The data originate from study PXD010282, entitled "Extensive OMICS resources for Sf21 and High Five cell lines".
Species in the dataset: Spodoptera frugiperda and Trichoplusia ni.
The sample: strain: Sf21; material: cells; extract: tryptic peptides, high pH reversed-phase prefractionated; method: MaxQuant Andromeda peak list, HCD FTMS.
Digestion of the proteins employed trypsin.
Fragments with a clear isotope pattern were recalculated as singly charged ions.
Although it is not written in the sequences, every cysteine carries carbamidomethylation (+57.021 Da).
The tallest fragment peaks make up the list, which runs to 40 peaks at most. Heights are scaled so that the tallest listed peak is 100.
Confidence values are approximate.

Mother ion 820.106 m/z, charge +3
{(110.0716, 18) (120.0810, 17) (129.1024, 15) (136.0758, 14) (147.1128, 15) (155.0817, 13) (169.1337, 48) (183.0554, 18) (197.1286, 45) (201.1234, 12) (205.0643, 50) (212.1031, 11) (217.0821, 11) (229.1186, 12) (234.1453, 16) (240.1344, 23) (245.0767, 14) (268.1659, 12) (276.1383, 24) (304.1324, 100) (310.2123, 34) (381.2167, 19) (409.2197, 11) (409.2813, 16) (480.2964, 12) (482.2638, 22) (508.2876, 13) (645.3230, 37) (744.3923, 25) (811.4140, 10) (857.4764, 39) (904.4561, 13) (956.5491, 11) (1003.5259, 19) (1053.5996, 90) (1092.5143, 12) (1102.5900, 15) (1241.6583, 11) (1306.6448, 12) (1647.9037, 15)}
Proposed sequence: M(ox)GVVTLGHPDSPVVPVLVYTFSK, very strong, 99%
Theoretical neutral mass: 2457.2978 Da | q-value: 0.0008 | Neutral mass: 2457.296 Da
Assigned peaks: 304.1324 b3, 1053.5996 y9, 205.0643 b2, 169.1337 PV-CO internal, 197.1286 PV internal, 857.4764 y7, 645.3230 y5, 310.2123 PVL internal, 744.3923 y6, 276.1383 a3, 240.1344 b3-CH4SO, 482.2638 y4, 381.2167 y3, 110.0716 imm H, 120.0810 imm F, 409.2813 VPVL internal, 234.1453 y2, 1647.9037 y15, 147.1128 y1, 129.1024 y1-H2O, 136.0758 imm Y, 201.1234 VT internal, 1092.5143 b11-H2O, 1306.6448 b13, 956.5491 y8, 409.2197 TLGH internal, 811.4140 b8